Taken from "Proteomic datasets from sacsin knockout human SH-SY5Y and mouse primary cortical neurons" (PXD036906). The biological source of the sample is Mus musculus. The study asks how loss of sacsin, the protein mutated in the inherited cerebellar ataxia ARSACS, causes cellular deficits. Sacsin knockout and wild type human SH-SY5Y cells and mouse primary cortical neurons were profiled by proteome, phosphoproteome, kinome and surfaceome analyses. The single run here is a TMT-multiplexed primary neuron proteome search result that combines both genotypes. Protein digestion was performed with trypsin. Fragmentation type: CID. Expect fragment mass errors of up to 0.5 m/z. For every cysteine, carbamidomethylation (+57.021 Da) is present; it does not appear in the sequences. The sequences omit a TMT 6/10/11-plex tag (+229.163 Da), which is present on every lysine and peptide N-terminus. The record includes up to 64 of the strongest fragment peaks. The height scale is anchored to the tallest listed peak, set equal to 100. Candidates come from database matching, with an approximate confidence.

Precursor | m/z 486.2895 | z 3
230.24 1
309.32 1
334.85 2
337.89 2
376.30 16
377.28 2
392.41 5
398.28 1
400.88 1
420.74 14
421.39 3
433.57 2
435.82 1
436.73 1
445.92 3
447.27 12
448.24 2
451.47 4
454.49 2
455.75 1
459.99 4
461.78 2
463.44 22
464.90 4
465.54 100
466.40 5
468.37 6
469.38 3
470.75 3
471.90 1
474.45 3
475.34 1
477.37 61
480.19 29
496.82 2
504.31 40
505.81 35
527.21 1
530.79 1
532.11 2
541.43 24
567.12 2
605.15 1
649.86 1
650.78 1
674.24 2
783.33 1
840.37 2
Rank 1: HSLTDGLGAK [0.99]
Modifications: only the fixed ones
Precursor error: +1.1 ppm
Explained intensity: 57%
Bonds covered: 6 of 9
Species: Mus musculus
Precursor neutral mass: 1455.847 Da
Fragment assignments:
b7 2+: 477.37
y3: 504.31
b8 2+: 505.81
precursor-H2O 3+: 480.19
b9 2+: 541.43
y1: 376.30
b6 2+: 420.74
y2: 447.27
b7-H2O 2+: 468.37
b5 2+: 392.41
y7 2+: 445.92
y5 2+: 337.89
y1 iso1: 377.28
y2 iso1: 448.24